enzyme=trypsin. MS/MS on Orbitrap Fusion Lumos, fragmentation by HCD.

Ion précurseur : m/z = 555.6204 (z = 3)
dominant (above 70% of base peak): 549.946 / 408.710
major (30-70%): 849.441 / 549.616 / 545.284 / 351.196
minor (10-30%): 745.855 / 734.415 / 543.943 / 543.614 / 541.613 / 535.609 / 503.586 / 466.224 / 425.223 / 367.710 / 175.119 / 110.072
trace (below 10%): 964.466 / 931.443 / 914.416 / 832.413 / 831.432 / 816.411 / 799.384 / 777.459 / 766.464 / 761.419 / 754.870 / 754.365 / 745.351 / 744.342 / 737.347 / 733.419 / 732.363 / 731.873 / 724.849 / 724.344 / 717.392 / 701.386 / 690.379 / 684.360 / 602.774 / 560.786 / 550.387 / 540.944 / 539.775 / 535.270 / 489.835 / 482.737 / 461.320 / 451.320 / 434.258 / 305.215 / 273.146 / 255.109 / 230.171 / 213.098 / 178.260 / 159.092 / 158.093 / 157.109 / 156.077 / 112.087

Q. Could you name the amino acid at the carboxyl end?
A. R (arginine).

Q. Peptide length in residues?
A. Length: 11 residues.

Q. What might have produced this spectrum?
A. [TMTpro]-RGTDDDRPSWR
Confidence: 99%
Alternatives: none

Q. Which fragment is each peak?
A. R-NH3 immonium at 112.087 | y1-H2O at 157.109 | y1-NH3 at 158.093 | W immonium at 159.092 | y1 at 175.119 | y4(2+) at 273.146 | whole tag at 305.215 | y5(2+) at 351.196 | b4(2+) at 367.710 | y6(2+) at 408.710 | b5(2+) at 425.223 | b1 at 461.320 | y7(2+) at 466.224 | b6(2+) at 482.737 | y4 at 545.284 | prec-H2O(3+) at 549.616 | prec-NH3(3+) at 549.946 | b7(2+) at 560.786 | y10(2+) at 602.774 | y5-NH3 at 684.360 | y5 at 701.386 | b4-NH3 at 717.392 | b4 at 734.415 | y6-NH3 at 799.384 | y6 at 816.411 | b5-H2O at 831.432 | b5-NH3 at 832.413 | b5 at 849.441 | y7-NH3 at 914.416 | y7 at 931.443 | b6 at 964.466

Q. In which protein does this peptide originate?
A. Eukaryotic translation initiation factor 3 subunit A (Eif3a, P23116), residues 980 to 990.

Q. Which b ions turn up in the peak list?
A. b1, b4, b5, b6 and b7.

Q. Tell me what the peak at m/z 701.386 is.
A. The m/z 701.386 peak is y5, meaning the last 5 residues (RPSWR), charge 1+.

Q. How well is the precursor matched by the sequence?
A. Error +2.5 ppm vs. calculated m/z 555.6190.